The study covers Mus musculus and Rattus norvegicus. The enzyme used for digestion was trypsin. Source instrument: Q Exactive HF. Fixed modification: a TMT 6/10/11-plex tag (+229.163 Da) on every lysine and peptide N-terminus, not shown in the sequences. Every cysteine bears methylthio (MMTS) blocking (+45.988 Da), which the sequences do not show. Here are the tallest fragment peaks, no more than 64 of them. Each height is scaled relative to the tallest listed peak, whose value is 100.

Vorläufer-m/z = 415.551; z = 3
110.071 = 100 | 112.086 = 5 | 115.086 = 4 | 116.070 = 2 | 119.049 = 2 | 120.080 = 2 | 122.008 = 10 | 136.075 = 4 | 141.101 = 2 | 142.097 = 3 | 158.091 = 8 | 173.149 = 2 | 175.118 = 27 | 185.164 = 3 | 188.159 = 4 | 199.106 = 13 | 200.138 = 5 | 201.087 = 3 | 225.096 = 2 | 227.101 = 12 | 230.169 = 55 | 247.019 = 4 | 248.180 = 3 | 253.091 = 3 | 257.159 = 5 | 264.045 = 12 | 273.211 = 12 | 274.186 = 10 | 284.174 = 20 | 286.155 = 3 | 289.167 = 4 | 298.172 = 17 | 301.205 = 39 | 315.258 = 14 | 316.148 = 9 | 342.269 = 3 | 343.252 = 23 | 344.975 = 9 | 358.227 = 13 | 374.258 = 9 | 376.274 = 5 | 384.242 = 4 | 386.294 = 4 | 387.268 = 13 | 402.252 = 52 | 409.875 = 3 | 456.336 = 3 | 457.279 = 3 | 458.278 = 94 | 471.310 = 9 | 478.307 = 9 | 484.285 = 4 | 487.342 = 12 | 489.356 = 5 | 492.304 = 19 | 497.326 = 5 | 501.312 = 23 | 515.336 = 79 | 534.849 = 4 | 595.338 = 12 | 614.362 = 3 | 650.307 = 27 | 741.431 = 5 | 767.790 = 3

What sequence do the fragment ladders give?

The precursor m/z of 415.551 at charge 3+ translates to a neutral mass of 1243.631 Da.

The y series is read from the C-terminus and starts from water plus a proton (19.018):
y1 175.118: +156.100 = R
y2 274.186: +99.068 = V
y3 387.268: +113.082 = L/I
y4 501.312: +114.044 = N
y5 650.307: +148.995 = C(+45.99)
Difference between MH+ and the last y ion: 594.33 = unidentified residues

The b ladder begins at 1.007 (a proton) and is read from the N-terminus:
b1 343.252: +342.245 = L/I with the terminal +229.16
b2 458.278: +115.026 = D
b3 595.338: +137.060 = H

Record: peptide LDHCNIVR, matched; mass 1243.637 Da, calculated. Telling L from I takes more than these masses.

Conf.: confident
Ions assigned: 175.118: y1+; 274.186: y2+; 387.268: y3+; 501.312: y4+; 650.307: y5+; 343.252: b1+; 458.278: b2+; 595.338: b3+; 298.172: b3++; 158.091: y1-NH3+; 257.159: y2-NH3+; 484.285: y4-NH3+; 289.167: b3-H2O++; 315.258: a1+; 409.875: precursor-NH3+++; 225.096: int. DH-CO; 253.091: int. DH; 264.045: int. CN; 110.071: imm H; 112.086: imm R-NH3; 230.169: intact tag